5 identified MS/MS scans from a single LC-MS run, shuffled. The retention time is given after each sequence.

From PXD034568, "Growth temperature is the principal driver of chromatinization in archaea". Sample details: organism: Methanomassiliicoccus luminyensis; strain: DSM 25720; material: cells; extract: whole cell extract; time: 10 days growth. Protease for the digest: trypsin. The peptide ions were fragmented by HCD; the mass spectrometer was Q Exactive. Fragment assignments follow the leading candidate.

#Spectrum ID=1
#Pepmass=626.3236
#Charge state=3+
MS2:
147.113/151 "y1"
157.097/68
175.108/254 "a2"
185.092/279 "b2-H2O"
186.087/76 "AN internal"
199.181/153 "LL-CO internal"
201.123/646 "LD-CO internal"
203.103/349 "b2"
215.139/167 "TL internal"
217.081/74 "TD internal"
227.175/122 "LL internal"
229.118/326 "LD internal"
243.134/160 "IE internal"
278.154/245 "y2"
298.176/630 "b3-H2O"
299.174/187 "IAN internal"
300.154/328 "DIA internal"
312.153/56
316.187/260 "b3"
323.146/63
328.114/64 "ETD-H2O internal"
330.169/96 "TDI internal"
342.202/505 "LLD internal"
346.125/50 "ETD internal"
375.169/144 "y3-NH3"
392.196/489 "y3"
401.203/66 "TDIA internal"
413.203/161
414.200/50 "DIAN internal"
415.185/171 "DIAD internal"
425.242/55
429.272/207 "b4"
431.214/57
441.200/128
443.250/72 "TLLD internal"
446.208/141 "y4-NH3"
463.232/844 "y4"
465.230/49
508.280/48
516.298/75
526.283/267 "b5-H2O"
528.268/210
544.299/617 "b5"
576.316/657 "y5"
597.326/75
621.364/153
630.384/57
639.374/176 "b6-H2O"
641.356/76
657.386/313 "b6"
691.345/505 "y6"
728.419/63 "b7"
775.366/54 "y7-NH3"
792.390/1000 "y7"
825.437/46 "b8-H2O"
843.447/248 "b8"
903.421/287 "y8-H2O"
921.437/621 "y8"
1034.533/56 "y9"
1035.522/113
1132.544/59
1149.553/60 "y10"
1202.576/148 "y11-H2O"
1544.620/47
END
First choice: TTLLDIADIETDIANMK
Probability correct: 0.99
RT: 140.0 min

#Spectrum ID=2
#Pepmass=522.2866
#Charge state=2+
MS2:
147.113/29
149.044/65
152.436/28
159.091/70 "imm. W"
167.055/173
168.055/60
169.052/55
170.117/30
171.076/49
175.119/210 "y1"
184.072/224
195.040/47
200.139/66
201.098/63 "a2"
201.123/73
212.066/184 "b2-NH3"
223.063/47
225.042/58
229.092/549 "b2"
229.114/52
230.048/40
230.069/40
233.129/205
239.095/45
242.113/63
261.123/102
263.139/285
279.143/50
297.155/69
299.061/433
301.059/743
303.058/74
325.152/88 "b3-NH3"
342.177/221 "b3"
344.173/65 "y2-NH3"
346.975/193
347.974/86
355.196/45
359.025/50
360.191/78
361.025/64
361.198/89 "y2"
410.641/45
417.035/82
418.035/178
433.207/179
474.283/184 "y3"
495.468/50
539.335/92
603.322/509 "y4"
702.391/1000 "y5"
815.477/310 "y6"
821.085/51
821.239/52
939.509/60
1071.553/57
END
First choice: NNIVEIWR
Probability correct: 0.99
RT: 99.8 min

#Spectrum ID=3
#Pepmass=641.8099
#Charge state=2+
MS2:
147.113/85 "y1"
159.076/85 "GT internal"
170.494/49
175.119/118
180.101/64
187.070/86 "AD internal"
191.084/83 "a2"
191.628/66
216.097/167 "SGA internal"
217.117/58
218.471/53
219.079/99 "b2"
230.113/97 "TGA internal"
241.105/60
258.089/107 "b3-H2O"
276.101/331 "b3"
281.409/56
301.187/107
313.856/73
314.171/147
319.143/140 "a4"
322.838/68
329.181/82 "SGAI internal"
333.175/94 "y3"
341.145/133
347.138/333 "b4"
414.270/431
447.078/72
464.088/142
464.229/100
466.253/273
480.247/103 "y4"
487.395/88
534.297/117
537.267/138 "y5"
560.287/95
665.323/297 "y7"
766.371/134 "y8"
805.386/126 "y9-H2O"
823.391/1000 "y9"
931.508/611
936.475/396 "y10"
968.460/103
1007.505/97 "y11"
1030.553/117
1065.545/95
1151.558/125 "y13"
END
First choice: MSGAIGTGAGFADK
Probability correct: 0.99
RT: 70.4 min

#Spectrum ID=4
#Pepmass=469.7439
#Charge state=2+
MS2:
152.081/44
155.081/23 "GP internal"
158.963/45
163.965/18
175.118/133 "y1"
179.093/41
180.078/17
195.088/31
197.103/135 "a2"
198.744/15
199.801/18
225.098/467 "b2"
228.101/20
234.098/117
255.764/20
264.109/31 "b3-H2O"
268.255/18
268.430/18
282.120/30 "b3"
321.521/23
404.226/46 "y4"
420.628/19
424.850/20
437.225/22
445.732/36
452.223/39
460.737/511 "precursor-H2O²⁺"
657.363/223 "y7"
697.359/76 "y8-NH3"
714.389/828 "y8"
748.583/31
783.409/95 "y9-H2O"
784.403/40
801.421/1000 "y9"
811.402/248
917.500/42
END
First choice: HSGPGVGATR
Probability correct: 0.98
RT: 28.5 min

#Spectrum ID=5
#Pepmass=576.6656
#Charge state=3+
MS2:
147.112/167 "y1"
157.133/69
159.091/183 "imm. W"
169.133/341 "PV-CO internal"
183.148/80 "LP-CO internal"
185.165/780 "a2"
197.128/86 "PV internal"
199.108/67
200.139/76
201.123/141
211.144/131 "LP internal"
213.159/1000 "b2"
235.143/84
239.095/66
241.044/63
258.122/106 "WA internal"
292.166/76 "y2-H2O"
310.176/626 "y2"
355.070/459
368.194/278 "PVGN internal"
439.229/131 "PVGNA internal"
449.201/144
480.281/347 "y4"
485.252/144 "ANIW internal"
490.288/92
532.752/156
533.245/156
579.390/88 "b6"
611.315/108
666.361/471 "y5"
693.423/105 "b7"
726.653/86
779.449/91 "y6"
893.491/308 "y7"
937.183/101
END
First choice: VILPVGNAANIWAVYK
Probability correct: 0.99
RT: 128.4 min